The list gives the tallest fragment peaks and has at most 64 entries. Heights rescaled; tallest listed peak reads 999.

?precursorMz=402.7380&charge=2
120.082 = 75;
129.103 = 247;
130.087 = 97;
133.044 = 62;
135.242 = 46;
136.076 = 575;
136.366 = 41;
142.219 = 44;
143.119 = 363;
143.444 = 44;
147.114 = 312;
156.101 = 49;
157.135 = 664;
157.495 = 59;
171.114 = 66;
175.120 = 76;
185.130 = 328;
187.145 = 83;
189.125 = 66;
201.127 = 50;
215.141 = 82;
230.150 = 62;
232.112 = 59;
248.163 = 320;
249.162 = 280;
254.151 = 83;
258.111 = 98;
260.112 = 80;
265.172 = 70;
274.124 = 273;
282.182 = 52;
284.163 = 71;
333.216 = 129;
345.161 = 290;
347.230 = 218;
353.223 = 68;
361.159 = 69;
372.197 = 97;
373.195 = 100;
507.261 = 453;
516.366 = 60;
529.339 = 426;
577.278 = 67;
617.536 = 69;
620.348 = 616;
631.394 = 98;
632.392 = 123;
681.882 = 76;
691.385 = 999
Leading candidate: IALC[+57.0215]VTK - 99%
Precursor error: +4.9 ppm
Explained intensity: 58%
Ions assigned:
129.103 y1-H2O
130.087 y1-NH3
133.044 imm(C(cam))
147.114 y1
157.135 a2
185.130 b2
201.127 int. VT
230.150 y2-H2O
248.163 y2
274.124 int. LC[+57.0215]
345.161 int. ALC[+57.0215]
347.230 y3
361.159 int. C[+57.0215]VT
373.195 int. LC[+57.0215]V
507.261 y4
620.348 y5
691.385 y6

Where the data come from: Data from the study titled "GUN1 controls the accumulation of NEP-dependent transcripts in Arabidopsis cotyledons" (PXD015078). The sample comes from Arabidopsis thaliana. Sample conditions: strain: Col-0; genotype: wild type; material: seedlings (cotyledons); treatment: lincomycin; time: 6 days after sowing; extract: soluble protein fraction. enzyme=trypsin. The data come from Q Exactive.